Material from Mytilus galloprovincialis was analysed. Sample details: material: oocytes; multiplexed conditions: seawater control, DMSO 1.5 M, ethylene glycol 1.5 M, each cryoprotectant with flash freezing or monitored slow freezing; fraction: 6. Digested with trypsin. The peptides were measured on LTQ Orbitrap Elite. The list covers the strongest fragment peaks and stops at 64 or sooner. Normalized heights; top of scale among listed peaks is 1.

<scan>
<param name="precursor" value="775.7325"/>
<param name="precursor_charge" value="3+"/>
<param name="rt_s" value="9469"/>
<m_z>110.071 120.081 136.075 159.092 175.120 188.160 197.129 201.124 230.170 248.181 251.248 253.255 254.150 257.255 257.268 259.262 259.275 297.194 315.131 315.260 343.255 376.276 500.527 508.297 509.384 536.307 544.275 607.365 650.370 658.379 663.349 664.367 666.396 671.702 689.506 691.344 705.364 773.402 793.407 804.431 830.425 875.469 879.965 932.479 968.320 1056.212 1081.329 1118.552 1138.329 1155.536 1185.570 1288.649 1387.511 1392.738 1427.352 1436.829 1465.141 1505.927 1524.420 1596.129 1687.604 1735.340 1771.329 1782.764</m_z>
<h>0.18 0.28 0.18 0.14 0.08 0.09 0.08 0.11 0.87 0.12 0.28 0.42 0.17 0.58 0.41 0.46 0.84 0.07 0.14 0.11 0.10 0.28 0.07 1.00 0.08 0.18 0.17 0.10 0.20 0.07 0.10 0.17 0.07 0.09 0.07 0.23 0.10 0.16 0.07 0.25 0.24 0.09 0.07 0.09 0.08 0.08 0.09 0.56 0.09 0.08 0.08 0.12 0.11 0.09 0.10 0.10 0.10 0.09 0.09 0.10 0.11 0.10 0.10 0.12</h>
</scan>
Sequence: [+229.1629]-PGC[+57.0215]FIAGADIGMLEQC[+57.0215]K[+229.1629] 0.99
Modifications: a TMT 6/10/11-plex tag on the N-terminus, carbamidomethylation on C3, carbamidomethylation on C16 and a TMT 6/10/11-plex tag on K17 | Elemental formula: C95[13C]8H167N23[15N]2O29S3 | Monoisotopic mass: 2324.1733 Da | Precursor mass error: +1.0 ppm | Bonds covered: 11 of 16 | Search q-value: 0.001 | Protein: Trifunctional enzyme subunit alpha, mitochondrial (MGAL_10B033388, A0A8B6CMG1) | Position in protein: 94-110 | Taxon: Mytilus galloprovincialis
Peaks accounted for:
120.081	imm(F)
230.170	whole tag
315.131	internal AGAD
376.276	y(1)
536.307	y(2)
544.275	b(3)
663.349	a(4)
664.367	y(3)
691.344	b(4)
793.407	y(4)
804.431	b(5)
875.469	b(6)
932.479	b(7)
1118.552	b(9)
1288.649	b(11)